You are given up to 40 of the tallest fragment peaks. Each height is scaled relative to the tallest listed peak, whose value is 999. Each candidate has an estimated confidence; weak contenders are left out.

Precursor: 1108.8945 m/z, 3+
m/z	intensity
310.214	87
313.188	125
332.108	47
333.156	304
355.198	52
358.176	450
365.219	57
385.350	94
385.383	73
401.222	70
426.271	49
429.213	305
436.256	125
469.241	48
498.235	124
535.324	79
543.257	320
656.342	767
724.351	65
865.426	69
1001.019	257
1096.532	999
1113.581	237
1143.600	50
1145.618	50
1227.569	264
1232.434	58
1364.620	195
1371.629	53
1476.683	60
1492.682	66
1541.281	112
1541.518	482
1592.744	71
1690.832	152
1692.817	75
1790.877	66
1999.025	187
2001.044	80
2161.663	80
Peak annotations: 365.219 y3 | 724.351 y6 | 1096.532 y10 | 1227.569 y11 | 1364.620 y12 | 1492.682 y13 | 1690.832 y15 | 358.176 b3 | 429.213 b4 | 543.257 b5 | 656.342 b6 | 401.222 a4 | 310.214 internal PIV | 332.108 internal SED | 333.156 internal FAN | 426.271 internal VVVQ | 436.256 internal LPQP | 535.324 internal PQPIV
Proposed sequence: (pyro)-QVFANISEDLPQPIVVVQHMPAGFTEEFAK
Confidence: 0.90
Not ruled out: none
Molecular formula: C153H230N36O45S | Monoisotopic mass: 3323.6537 Da | Explained intensity: 64% | Bond coverage: 11 of 29 | Protein match: Protein-glutamate methylesterase/protein-glutamine glutaminase (cheB, A0A0B7GRT4) | Protein positions: 203-232 | Order not shown by the fragments: Q1-F3, S7-V15, P21-F24, T25-E27, F28-K30

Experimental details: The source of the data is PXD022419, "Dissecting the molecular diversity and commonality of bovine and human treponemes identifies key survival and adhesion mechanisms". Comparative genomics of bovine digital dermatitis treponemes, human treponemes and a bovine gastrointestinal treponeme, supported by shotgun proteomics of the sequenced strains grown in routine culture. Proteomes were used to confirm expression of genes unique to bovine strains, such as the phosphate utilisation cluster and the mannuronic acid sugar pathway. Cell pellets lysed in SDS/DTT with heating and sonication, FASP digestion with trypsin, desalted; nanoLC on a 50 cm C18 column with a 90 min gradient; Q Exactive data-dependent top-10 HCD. Experimental condition: organism: Treponema phagedenis; material: cell pellet. Proteolysis was carried out with trypsin. The data come from Q Exactive.